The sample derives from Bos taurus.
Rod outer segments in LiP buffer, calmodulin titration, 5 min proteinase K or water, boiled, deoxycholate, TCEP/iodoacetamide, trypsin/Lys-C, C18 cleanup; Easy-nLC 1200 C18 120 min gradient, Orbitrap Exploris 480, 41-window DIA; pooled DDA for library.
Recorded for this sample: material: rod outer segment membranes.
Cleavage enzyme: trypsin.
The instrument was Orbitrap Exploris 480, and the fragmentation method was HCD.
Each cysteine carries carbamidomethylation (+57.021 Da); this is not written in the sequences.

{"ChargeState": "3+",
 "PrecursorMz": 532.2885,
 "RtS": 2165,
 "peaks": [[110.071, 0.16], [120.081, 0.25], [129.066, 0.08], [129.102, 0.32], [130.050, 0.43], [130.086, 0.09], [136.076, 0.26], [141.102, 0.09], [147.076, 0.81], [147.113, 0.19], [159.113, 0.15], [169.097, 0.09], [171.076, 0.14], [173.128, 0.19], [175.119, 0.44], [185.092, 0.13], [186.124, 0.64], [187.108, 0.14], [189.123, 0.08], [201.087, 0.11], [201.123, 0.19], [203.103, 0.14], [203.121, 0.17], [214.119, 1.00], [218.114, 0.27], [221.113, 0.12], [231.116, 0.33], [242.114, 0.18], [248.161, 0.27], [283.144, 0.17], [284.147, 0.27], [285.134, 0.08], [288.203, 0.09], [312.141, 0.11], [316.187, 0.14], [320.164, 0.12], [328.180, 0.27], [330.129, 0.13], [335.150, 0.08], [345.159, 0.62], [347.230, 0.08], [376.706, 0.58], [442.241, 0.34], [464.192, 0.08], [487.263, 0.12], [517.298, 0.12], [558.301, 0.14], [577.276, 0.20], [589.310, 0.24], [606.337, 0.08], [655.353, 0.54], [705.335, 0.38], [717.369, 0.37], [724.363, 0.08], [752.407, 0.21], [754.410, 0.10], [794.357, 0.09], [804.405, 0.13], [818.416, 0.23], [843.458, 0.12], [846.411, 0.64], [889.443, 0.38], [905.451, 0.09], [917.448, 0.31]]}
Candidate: KSTTVPGTAPPAGAPSR
Probability: 90%
Chemical formula: C68H115N21O23
Intensity explained: 17%
Bonds covered: 6 of 16
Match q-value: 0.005
Species: Bos taurus
Neutral mass: 1593.844 Da
Stretches of unproven order: K1-V5, P6-A9, G13-S16
Marked peaks:
175.12,y1
328.18,y7++
376.71,y8++
487.26,y5
517.30,b5
558.30,y6
655.35,y7
752.41,y8
754.41,b8-H2O
843.46,b9